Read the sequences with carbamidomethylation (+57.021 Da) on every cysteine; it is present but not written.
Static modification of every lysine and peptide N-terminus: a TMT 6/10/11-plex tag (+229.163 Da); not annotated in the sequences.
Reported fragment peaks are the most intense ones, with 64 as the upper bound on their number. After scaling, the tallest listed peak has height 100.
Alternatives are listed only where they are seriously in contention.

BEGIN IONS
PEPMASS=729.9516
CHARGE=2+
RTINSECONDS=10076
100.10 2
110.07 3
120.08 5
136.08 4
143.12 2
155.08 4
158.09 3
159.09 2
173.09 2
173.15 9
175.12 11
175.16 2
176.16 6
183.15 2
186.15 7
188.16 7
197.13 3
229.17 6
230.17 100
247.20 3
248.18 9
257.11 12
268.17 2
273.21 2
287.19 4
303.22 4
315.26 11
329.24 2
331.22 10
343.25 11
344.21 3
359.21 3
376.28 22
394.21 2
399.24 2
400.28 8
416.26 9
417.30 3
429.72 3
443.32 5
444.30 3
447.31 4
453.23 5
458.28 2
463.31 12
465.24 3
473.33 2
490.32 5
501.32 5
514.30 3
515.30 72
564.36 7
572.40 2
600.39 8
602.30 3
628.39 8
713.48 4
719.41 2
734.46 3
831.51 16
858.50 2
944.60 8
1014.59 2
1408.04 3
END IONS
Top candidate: LGDLPGLTSK [high, 99%]
PTMs: only the fixed ones
Elemental formula: C60[13C]8H117N13[15N]2O19
Theoretical neutral mass: 1457.8859 Da
Cleavages seen: 8 of 9
From protein: Small ribosomal subunit protein uS4c (rps4, Q4G3A4)
Position in protein: 15-24
Protein's organism: Emiliania huxleyi
Neutral mass: 1457.889 Da
Labelled peaks: 376.28 -> y1+, 463.31 -> y2+, 564.36 -> y3+, 734.46 -> y5+, 831.51 -> y6+, 416.26 -> y6++, 944.60 -> y7+, 343.25 -> b1+, 400.28 -> b2+, 515.30 -> b3+, 628.39 -> b4+, 315.26 -> a1+, 600.39 -> a4+, 268.17 -> internal-LPG, 230.17 -> cleaved tag

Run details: The analysed material came from Emiliania huxleyi. Quantitative TMT proteomics of whole-cell Emiliania huxleyi proteome over a 24 hour light/dark cycle, and comparing calcifying C-cells with non-calcifying N-cells. The design samples time points across the diel cycle. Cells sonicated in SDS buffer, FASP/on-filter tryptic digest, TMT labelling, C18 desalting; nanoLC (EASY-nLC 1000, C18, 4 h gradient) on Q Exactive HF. The proteins were cleaved with trypsin. Instrument: Q Exactive HF (fragmentation by HCD).